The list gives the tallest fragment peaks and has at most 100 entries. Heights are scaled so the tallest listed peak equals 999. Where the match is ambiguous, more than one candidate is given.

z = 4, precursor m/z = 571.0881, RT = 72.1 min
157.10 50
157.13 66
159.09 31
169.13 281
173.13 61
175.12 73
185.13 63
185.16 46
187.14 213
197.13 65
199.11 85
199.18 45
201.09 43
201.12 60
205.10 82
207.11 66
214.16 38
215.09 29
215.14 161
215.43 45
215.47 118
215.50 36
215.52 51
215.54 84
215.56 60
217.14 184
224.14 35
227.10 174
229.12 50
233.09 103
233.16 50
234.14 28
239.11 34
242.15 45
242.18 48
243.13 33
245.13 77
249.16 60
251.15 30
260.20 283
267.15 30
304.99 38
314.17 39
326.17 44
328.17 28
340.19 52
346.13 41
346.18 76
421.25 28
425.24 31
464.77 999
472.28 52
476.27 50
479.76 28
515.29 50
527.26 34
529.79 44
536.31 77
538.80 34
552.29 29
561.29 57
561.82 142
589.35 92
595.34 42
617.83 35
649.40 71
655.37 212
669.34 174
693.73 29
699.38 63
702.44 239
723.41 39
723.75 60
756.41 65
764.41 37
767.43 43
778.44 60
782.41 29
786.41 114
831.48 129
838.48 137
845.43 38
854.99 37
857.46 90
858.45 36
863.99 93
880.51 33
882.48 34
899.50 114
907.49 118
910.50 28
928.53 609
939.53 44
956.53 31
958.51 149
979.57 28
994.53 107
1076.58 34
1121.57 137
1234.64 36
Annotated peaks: 234.14 = y2; 838.48 = y8; 939.53 = y9; 1076.58 = y10; 538.80 = y10^2; 595.34 = y11^2; 863.99 = y16^2; 723.41 = y20^3; 185.13 = b2; 314.17 = b3; 767.43 = b7; 880.51 = b8; 979.57 = b9; 529.79 = y10-H2O^2; 854.99 = y16-H2O^2; 157.13 = a2; 723.75 = y20^3 isotope
Best candidate: IAELKPDIVILHTPHGISLSK
ID confidence: 0.90
Other candidates: nothing close
Elemental formula: C105H177N27O29 | Error: +1.2 ppm | Cleavages seen: 12 of 20 | Measured neutral mass: 2280.323 Da | Order not shown by the fragments: L4-K5, P6-D7, P14-L19, S20-K21

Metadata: Digestion protease: trypsin. Fragmentation was carried out by HCD, with Q Exactive HF-X as the instrument.